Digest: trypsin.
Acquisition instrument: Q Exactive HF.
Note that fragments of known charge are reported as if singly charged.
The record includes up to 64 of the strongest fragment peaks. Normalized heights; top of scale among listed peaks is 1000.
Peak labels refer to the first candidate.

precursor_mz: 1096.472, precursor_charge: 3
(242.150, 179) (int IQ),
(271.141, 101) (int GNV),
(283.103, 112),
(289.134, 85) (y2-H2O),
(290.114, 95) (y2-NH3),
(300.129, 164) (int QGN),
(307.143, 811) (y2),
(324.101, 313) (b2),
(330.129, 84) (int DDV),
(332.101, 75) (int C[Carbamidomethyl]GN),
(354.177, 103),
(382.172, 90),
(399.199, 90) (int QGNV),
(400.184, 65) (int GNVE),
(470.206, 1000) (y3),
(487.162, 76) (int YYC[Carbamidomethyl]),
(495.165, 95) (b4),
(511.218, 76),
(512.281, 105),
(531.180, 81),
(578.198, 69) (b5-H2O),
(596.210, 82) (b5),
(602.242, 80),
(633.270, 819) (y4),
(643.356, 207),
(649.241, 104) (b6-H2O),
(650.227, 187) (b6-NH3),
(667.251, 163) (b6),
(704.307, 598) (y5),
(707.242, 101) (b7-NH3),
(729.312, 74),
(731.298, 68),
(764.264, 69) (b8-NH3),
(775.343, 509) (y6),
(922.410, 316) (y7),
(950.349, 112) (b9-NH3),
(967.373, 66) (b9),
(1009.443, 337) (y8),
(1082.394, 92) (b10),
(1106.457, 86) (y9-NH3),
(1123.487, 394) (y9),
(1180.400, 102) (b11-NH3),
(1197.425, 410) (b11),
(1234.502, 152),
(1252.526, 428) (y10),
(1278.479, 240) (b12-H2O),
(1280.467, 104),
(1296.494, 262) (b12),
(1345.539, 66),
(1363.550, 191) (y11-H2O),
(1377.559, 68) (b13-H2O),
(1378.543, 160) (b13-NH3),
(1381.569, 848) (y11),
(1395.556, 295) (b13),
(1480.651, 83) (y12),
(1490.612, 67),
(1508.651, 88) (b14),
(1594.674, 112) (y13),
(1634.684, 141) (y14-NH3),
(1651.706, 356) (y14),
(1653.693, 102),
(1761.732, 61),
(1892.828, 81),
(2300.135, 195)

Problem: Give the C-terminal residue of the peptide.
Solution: K (lysine).

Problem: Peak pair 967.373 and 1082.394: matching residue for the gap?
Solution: Here the gap is 115.021, a match for aspartate (D) with its residue mass of 115.027.

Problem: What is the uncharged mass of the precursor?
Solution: 3286.394 Da, which is the difference m/z − 1.00728 multiplied by 3.

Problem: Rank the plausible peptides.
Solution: {"YC[Carbamidomethyl]GNTAGGWDDVVIQGNVEENSFAAYYC[Carbamidomethyl]K": "secure, 99%"}

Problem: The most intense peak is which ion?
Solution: Assignment for m/z 470.206: y3, i.e. the last 3 residues (YCK), charge 1+.